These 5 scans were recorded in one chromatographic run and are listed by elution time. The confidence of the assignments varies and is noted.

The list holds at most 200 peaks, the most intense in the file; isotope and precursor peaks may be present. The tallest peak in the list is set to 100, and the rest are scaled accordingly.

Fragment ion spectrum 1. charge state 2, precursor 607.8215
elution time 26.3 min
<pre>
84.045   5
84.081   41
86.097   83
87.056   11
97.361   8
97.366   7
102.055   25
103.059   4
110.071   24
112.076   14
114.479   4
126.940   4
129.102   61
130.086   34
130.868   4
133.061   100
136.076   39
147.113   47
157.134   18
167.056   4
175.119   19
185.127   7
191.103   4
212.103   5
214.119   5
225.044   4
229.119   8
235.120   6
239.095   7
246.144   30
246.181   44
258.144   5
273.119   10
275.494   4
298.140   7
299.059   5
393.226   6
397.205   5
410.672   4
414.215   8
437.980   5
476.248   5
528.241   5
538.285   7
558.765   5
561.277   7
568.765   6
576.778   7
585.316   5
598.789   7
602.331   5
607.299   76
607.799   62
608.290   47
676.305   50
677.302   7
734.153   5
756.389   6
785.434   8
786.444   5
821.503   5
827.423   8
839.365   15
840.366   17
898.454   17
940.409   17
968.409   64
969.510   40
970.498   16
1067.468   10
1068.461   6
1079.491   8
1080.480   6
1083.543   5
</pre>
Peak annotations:
immonium E-H2O	84.045
immonium K-NH3	84.081
immonium L/I	86.097
immonium N	87.056
immonium E	102.055
immonium E 13C	103.059
y1	133.061
AAA internal	214.119
y2-NH3	229.119
y2	246.144
b8(2+)	414.215
b10-H2O(2+)	476.248
b7	756.389
b8	827.423
b9	898.454
b10	969.510
Matches:
  AKELADQAAALN: 65%
Likely also present: RFAADDYEVK, charge 2, m/z 607.30; its peaks: y1 147.113, y2 246.181, y4 538.285, b5 561.277, b6 676.305, b7 839.365, b8 968.409

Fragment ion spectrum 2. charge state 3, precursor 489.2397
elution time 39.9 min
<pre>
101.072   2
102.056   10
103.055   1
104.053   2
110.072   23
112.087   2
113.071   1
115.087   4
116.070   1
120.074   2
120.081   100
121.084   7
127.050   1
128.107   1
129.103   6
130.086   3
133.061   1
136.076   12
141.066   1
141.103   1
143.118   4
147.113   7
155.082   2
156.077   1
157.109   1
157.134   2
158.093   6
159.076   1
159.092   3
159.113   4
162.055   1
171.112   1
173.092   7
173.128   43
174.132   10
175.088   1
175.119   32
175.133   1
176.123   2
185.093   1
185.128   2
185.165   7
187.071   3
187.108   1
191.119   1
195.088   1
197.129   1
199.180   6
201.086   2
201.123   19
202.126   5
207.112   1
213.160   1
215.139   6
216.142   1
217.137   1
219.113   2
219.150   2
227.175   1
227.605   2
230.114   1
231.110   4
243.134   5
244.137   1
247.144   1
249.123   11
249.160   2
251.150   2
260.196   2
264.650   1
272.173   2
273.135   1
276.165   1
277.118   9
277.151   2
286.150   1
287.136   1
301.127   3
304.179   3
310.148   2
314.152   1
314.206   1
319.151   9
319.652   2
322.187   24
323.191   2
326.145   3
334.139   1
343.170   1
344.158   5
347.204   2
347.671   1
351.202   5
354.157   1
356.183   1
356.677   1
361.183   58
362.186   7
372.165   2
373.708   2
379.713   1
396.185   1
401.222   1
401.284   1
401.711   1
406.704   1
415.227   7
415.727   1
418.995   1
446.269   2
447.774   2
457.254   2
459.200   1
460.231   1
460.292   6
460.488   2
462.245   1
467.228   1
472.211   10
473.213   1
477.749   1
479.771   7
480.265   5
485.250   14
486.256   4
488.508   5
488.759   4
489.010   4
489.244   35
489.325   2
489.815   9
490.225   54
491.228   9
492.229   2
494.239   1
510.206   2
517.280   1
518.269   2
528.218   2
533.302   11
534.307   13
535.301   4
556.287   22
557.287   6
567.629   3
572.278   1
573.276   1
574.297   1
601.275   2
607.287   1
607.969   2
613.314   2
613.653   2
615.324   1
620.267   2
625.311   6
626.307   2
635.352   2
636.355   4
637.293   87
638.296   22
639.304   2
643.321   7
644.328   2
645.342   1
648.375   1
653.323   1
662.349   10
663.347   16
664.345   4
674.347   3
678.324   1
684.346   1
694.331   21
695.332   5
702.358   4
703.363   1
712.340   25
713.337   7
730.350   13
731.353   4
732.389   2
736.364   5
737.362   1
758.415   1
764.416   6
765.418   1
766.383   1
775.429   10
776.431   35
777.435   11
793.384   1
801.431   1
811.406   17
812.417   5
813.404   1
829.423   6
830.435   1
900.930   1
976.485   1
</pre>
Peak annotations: no ion series assigned
Matches: not identified
Several fragments fit a peptide of similar m/z: SILESVATR, charge 2, m/z 488.28; its peaks: y1 175.119, b2 201.123, y2 276.165, b3 314.206, y3 347.204, y4 446.269, y5 533.302, y6 662.349, y7 775.429, b8 801.431

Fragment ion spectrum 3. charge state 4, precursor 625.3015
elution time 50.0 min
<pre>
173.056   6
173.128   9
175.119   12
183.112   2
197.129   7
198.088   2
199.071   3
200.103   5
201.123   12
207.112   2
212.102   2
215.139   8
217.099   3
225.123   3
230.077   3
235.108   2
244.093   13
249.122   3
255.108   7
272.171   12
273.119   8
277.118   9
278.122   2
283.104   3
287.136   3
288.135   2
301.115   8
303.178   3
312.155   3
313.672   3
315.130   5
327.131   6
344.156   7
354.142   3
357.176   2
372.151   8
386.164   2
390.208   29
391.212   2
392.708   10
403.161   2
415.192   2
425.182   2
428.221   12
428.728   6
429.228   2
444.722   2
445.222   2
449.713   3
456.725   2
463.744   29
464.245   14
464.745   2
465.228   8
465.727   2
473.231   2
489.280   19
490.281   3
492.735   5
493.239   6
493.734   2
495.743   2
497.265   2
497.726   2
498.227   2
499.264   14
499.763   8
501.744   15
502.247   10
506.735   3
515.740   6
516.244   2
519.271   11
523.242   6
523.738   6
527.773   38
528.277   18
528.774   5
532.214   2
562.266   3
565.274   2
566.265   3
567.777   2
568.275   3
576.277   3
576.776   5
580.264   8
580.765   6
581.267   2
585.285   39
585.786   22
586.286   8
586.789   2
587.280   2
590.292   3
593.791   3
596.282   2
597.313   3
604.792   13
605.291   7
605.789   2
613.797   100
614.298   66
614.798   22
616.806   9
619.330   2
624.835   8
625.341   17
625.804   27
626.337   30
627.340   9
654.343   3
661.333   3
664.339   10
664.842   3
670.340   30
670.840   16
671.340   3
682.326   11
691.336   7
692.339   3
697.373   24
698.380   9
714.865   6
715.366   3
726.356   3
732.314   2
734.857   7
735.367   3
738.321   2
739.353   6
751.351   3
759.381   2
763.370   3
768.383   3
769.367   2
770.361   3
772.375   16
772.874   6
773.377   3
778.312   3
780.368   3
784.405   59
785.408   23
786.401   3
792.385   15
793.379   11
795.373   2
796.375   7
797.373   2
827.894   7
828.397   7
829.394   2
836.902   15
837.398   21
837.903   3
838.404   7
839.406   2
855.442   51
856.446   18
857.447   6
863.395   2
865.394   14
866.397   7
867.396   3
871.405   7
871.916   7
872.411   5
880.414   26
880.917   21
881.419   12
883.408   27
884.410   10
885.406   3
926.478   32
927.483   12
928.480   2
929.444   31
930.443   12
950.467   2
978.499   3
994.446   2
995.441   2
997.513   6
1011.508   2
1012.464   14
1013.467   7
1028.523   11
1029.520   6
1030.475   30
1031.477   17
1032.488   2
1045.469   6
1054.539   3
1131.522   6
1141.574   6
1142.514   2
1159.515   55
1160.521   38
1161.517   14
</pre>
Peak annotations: no ion series assigned
Matches: unknown

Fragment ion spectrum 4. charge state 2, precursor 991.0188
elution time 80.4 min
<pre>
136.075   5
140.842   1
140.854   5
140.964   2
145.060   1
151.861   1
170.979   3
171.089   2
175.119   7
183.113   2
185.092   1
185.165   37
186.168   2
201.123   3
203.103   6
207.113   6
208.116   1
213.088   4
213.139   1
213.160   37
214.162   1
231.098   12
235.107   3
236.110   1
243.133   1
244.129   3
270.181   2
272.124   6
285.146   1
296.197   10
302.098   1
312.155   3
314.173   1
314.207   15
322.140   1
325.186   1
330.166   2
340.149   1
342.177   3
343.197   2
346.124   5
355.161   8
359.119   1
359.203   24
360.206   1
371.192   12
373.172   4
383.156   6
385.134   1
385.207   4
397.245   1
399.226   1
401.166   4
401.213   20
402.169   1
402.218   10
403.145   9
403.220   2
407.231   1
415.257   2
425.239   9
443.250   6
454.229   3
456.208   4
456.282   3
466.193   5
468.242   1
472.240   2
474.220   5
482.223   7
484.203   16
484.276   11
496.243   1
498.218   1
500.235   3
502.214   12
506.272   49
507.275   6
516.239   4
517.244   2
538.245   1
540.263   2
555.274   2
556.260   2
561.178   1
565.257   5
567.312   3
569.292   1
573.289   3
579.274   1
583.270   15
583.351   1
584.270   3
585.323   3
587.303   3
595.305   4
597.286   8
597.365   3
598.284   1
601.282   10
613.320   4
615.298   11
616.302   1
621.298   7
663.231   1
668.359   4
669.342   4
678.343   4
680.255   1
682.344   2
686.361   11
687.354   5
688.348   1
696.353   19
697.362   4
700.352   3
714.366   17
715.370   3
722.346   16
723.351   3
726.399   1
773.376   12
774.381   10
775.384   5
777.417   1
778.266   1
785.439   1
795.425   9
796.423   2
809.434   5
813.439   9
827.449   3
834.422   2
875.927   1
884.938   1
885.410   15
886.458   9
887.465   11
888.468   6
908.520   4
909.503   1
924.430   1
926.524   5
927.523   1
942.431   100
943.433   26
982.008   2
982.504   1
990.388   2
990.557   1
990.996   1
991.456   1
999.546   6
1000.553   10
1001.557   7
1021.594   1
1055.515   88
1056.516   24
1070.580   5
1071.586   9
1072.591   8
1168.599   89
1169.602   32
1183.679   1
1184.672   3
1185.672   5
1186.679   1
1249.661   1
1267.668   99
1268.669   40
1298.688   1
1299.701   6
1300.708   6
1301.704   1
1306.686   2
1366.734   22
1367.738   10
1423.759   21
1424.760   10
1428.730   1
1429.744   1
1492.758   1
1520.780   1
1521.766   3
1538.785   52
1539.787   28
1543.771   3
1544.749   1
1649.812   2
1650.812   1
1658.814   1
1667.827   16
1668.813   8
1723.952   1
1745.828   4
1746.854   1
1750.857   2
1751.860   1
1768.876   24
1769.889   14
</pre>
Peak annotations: no ion series assigned
Matches: unassigned
Several fragments fit a peptide of similar m/z: AYSDNEDLALLSGIDPER, charge 2, m/z 989.47; its peaks: y1 175.119, b2 235.107, b3 322.140, y3 401.213, y4 516.239, b6 680.255, y7 773.376, y8 886.458, y9 999.546, y10 1070.580, y12 1298.688

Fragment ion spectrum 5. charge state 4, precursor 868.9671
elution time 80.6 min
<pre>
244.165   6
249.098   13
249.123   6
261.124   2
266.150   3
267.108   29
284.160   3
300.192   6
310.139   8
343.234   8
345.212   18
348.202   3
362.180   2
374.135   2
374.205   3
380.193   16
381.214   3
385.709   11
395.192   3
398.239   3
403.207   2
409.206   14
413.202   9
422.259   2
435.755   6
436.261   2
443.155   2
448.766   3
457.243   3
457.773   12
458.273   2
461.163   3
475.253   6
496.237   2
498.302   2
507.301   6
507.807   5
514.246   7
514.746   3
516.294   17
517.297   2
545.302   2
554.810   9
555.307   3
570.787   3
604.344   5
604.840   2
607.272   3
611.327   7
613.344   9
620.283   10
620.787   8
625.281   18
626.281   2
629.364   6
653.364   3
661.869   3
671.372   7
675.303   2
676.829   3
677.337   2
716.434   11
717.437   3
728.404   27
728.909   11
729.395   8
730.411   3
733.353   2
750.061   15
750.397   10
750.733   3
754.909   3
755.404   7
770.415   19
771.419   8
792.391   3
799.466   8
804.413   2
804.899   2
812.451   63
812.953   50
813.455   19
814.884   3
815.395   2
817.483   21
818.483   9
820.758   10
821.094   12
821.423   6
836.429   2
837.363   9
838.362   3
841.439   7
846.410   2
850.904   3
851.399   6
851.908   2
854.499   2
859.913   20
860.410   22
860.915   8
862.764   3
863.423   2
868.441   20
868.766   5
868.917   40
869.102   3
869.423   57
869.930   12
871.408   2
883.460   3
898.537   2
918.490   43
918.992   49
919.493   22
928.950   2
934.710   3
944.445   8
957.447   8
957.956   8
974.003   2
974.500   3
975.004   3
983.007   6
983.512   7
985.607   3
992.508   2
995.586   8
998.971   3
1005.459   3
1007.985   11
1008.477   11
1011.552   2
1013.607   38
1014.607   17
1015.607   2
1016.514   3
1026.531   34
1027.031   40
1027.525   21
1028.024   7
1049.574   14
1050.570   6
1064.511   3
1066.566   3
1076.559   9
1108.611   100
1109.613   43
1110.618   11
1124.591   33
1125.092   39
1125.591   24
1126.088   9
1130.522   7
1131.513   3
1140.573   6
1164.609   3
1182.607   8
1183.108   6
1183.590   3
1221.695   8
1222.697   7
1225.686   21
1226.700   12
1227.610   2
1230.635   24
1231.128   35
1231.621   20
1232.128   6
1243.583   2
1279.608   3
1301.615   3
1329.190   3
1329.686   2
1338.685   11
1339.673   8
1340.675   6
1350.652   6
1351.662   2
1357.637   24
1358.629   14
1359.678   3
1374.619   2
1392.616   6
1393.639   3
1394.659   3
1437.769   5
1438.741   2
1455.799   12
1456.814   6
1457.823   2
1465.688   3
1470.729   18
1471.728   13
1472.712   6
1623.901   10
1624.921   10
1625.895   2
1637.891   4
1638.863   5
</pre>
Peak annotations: no ion series assigned
Matches: not identified

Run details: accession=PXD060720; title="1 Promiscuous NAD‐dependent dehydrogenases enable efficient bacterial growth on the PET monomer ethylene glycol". This sample is of Paracoccus denitrificans SD1 origin. Cell pellets lysed in detergent with heat and sonication, reduced (TCEP), alkylated (iodoacetamide), SP3 cleanup and tryptic digest, C18 desalting; nanoLC C18 reversed-phase, Orbitrap, data-independent acquisition. Recorded for this sample: material: cells. Enzyme: trypsin. Run on Orbitrap Exploris 480, fragmented with HCD.